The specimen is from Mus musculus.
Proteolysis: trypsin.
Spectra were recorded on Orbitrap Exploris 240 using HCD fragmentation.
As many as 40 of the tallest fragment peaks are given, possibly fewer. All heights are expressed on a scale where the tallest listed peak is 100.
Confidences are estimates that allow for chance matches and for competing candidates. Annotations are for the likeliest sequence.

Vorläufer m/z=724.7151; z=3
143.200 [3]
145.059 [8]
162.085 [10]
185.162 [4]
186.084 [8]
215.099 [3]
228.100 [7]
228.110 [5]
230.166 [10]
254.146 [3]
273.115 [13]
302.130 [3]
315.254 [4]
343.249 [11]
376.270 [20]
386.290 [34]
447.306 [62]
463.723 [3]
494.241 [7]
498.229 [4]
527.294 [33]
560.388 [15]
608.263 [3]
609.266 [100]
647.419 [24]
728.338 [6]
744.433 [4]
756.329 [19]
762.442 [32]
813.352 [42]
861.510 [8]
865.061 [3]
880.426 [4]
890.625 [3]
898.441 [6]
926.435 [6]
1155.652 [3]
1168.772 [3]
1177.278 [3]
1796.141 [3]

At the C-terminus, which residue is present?
Lysine, written K.

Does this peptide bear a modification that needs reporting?
Yes, it is modified: a TMT 6/10/11-plex tag on the N-terminus, trioxidation on C2 and a TMT 6/10/11-plex tag on K16.

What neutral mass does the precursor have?
The value is 2171.123 Da, the product of (m/z − 1.00728) and 3.

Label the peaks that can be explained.
376.27,y1
447.31,y2
560.39,y3
647.42,y4
762.44,y5
861.51,y6
343.25,b1
494.24,b2
609.27,b3
756.33,b4
813.35,b5
926.44,b6
744.43,y5-H2O
315.25,a1
728.34,a4
898.44,a6
145.06,int(SG)
186.08,int(GQ)
215.10,int(VD)
273.12,int(SGQ)
302.13,int(VDS)
230.17,whole tag

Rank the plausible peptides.
[TMT6plex]-LC[Trioxidation]DFGISGQLVDSIAK[TMT6plex]
Estimated confidence: fairly high